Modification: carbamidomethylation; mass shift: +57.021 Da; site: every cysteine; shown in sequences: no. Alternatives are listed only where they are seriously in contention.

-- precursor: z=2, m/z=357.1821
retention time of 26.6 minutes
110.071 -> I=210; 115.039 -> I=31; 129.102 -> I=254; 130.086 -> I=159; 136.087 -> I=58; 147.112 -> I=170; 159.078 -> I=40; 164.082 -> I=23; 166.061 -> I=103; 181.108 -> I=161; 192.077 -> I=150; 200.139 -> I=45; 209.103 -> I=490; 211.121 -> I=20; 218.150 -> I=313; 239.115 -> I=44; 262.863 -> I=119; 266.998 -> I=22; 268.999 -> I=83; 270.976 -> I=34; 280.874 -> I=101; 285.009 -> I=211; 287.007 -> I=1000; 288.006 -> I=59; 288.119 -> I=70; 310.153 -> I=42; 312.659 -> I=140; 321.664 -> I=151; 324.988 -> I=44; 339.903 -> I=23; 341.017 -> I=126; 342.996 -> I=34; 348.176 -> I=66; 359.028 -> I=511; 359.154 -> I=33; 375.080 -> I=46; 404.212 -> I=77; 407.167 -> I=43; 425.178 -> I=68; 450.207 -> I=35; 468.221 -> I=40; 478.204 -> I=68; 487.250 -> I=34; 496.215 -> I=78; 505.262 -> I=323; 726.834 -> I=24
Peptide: HADTAAK - probable, 90%
Modified residues: none
Explained intensity: 44%
Backbone bonds with an ion: 4 of 6
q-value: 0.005
Stretches of unproven order: H1-A2, D3-T4
Peak assignments: {"b2": 209.103, "y5": 505.262, "y2": 218.150, "y1-18": 129.102, "immonium H": 110.071, "y1": 147.112, "a2": 181.108, "y1-17": 130.086, "b5": 496.215, "internal-ADT": 288.119, "b4": 425.178, "b5-18": 478.204, "prec-18(2+)": 348.176, "y2-18": 200.139, "b4-18": 407.167, "a5": 468.221, "y5-18": 487.250, "internal-ADTA": 359.154}

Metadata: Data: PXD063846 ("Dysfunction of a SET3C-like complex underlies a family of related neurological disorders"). Sample species: Mus musculus. Digestion of the proteins employed trypsin. Fragmentation used: HCD.